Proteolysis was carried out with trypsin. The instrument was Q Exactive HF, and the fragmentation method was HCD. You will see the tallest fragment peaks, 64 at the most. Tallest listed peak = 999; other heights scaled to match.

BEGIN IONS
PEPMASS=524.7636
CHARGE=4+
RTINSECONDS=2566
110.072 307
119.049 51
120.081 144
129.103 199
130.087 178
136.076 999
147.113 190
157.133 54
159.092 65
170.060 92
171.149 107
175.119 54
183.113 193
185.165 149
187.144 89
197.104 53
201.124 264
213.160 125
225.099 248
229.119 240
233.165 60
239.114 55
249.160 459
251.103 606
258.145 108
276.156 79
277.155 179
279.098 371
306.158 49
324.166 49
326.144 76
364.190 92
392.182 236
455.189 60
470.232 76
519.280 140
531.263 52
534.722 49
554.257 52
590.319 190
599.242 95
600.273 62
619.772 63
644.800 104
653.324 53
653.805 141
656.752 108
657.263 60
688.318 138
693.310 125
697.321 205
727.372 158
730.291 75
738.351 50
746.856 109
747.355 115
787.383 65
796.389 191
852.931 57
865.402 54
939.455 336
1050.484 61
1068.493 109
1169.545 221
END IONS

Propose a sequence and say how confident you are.
IDYIVVSHTEPDHAGSVEK (confidence 99%)

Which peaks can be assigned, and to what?
136.076 imm(Y), 251.103 int DY-CO, 249.160 int YI-CO, 279.098 int DY, 939.455 y(9), 110.072 imm(H), 201.124 a(2), 225.099 int SH, 229.119 b(2), 392.182 b(3), 1169.545 y(11), 697.321 y(13)++, 129.103 y(1)-H2O, 796.389 y(15)++, 147.113 y(1), 590.319 y(6), 277.155 int YI, 130.087 y(1)-NH3, 727.372 y(7), 185.165 int IV-CO, 653.805 y(12)++, 519.280 y(5), 688.318 y(13)-H2O++, 213.160 int IV, 747.355 y(14)++ M+1, 746.856 y(14)++, 1068.493 y(10), 258.145 y(2)-H2O, 644.800 y(12)-H2O++, 364.190 y(7)++, 276.156 y(2), 470.232 y(9)++, 326.144 int SHT, 787.383 y(15)-H2O++, 1050.484 y(10)-H2O, 455.189 int SHTE, 852.931 y(16)++, 239.114 int HT, 197.104 int SH-CO, 531.263 y(15)+++, 324.166 int VSH, 306.158 int VSH-H2O

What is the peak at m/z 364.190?
m/z 364.190 is labelled y(7)++, which refers to the last 7 residues (HAGSVEK), charge 2+.

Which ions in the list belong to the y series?
y1, y2, y5, y6, y7, y9, y10, y11, y12, y13, y14, y15 and y16.

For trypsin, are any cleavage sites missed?
Zero.

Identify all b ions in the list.
b2 and b3.